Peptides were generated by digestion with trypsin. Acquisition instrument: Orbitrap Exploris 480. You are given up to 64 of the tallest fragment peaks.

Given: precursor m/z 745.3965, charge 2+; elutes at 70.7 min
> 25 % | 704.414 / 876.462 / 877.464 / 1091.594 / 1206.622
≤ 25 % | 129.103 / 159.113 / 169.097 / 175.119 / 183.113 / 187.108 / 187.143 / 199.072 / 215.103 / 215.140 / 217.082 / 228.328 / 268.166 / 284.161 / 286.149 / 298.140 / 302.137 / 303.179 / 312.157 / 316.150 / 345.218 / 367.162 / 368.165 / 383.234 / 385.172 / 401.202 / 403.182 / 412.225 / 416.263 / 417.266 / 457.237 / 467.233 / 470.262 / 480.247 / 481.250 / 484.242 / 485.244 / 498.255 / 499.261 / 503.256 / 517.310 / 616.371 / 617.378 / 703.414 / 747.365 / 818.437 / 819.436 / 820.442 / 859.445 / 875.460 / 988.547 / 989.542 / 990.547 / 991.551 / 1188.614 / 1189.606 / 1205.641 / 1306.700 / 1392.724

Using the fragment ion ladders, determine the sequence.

The precursor ion at m/z 745.3965 carries charge 2+, so its neutral mass is 1488.778 Da.

The y-ion series, read from the C-terminus, with a start of 19.018 (water plus a proton):
y1 175.119: +156.101 = R
y2 303.179: +128.060 = Q
y3 416.263: +113.084 = L/I
y4 517.310: +101.047 = T
y5 616.371: +99.061 = V
y6 703.414: +87.043 = S
y7 818.437: +115.023 = D
y8 875.460: +57.023 = G
y9 988.547: +113.087 = L/I
From the last y ion to the intact peptide (MH+): 501.24 = an open gap

b series read N-terminus first; origin at a proton (1.007):
b2 187.108: +186.101 = possibly S + V (order not shown)
b4 401.202: +214.094 = possibly D + V (order not shown)

Across the two ladders, b 401.202 to the complement of y 988.547: 101.04 = T

These steps get as far as (186.101 Da)(214.094 Da)TLGDSVTLQR, leaving the gaps open. Mass does not tell L from I, so L stands for either.

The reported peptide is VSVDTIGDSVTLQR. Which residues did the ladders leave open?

- VS: calculated 186.100, observed 186.101
- VD: calculated 214.095, observed 214.094
Peptide mass: 1488.778 Da (calculated).

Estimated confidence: very strong, 99%
Peak annotations: 175.12 y1, 303.18 y2, 416.26 y3, 517.31 y4, 616.37 y5, 703.41 y6, 818.44 y7, 875.46 y8, 988.55 y9, 187.11 b2, 401.20 b4, 286.15 y2-NH3, 169.10 b2-H2O, 268.17 b3-H2O, 484.24 b5-H2O, 159.11 a2